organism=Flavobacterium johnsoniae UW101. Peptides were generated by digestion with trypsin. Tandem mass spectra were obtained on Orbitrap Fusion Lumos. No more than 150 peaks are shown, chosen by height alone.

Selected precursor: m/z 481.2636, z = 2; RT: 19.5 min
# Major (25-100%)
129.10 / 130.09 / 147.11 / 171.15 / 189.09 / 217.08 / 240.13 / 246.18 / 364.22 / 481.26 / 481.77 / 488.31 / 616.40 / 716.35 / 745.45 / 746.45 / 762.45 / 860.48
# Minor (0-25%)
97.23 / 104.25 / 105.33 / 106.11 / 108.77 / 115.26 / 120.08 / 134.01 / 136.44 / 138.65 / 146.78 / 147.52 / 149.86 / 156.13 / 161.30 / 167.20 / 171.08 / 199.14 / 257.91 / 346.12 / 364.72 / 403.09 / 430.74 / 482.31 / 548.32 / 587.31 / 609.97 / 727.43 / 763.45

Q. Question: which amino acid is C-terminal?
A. Lysine, written K.

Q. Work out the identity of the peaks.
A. 147.11 -> y1 +K; 246.18 -> y2 +V; 488.31 -> y4 +LE; 616.40 -> y5 +K; 745.45 -> y6 +E; 860.48 -> y7 +D; 430.74 -> y7(2+); 217.08 -> b2 +TD; 346.12 -> b3 +E; 587.31 -> b5 +KL; 716.35 -> b6 +E; 129.10 -> y1-H2O; 130.09 -> y1-NH3; 727.43 -> y6-H2O; 364.22 -> y6-H2O(2+); 189.09 -> a2; 481.26 -> precursor(2+); 364.72 -> y6-H2O(2+) 13C; 481.77 -> precursor(2+) 13C; 746.45 -> y6 13C

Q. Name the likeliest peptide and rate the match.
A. TDEKLEVK
Posterior probability: 99%

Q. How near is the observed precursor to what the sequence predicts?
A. Computed m/z 481.2637, giving -0.1 ppm error.

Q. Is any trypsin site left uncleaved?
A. 1 left uncut: after K4.

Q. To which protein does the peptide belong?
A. RagB/SusD domain protein (Fjoh_1561, A5FJL9), residues 24 to 31.